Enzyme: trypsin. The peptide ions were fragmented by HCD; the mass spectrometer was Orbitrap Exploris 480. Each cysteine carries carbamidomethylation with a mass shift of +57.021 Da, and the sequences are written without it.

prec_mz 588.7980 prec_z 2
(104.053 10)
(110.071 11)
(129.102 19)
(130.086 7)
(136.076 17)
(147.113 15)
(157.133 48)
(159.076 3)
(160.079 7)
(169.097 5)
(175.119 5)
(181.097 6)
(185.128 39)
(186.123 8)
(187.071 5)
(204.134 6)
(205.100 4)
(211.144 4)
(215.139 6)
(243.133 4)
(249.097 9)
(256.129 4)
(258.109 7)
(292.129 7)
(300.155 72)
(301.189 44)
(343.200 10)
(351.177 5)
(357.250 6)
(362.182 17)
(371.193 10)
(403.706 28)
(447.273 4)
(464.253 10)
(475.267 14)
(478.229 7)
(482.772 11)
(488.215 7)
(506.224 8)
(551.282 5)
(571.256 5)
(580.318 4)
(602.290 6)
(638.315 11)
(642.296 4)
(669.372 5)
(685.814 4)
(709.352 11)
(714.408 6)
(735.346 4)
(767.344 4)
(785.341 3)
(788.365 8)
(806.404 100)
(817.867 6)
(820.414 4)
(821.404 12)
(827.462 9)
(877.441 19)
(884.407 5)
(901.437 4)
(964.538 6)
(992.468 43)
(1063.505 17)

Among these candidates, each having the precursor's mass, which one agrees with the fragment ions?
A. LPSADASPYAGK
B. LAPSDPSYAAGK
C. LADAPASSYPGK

C - LADAPASSYPGK. The b and y ions that match come to 4 for A, 5 for B and 15 for C.

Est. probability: 99%
Identified fragments: 147.113 [y1], 204.134 [y2], 301.189 [y3], 464.253 [y4], 551.282 [y5], 638.315 [y6], 709.352 [y7], 806.404 [y8], 403.706 [y8^2+], 877.441 [y9], 992.468 [y10], 1063.505 [y11], 185.128 [b2], 300.155 [b3], 371.193 [b4], 129.102 [y1-H2O], 130.086 [y1-NH3], 186.123 [y2-H2O], 157.133 [a2], 343.200 [a4], 159.076 [internal AS], 169.097 [internal AP], 187.071 [internal AD], 256.129 [internal PAS], 258.109 [internal ADA], 506.224 [internal PASSY], 136.076 [immonium Y]
Probable second peptide in the scan: NVHLHGYPLK, charge 2, m/z 589.33; its peaks: 351.177 [b3], 357.250 [y3], 821.404 [b7], 964.538 [y8]